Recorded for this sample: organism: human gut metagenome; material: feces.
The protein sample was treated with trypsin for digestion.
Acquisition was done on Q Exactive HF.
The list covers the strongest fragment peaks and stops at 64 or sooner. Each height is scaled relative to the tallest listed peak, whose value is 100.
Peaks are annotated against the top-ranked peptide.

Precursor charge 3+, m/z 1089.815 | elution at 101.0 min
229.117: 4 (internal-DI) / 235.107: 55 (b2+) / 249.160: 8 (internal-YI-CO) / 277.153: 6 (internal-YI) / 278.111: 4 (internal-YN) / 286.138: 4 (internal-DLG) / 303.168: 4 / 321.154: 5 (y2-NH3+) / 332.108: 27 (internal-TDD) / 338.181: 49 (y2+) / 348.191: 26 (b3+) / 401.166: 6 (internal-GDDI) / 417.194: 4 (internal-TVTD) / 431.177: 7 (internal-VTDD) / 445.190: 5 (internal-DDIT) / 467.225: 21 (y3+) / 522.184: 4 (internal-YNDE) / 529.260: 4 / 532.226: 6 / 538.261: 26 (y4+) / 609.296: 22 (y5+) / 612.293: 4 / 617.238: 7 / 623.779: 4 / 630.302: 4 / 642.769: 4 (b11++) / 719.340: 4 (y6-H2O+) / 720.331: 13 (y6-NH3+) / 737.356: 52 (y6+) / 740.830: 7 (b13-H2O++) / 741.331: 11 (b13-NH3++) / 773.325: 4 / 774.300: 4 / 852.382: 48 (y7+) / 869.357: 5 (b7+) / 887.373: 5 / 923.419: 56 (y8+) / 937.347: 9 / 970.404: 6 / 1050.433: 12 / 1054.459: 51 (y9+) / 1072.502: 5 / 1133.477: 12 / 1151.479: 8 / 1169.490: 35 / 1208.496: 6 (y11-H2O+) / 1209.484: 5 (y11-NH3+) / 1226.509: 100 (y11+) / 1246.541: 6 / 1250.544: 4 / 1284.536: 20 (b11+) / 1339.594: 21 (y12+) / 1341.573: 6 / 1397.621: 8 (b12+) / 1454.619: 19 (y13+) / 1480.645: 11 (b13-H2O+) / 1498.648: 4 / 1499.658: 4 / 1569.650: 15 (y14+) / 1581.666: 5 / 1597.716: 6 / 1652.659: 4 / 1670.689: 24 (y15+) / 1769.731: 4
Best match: AYIYNDEKGDDITVTDDLGDMADQAAEYR 0.99
PTMs: none
Monoisotopic mass: 3266.4197 Da
Share of listed intensity explained: 81%
Bonds covered: 18 of 28
Order not shown by the fragments: A1-Y2, Y4-E7, K8-D11, T13-V14, G19-D20, Y28-R29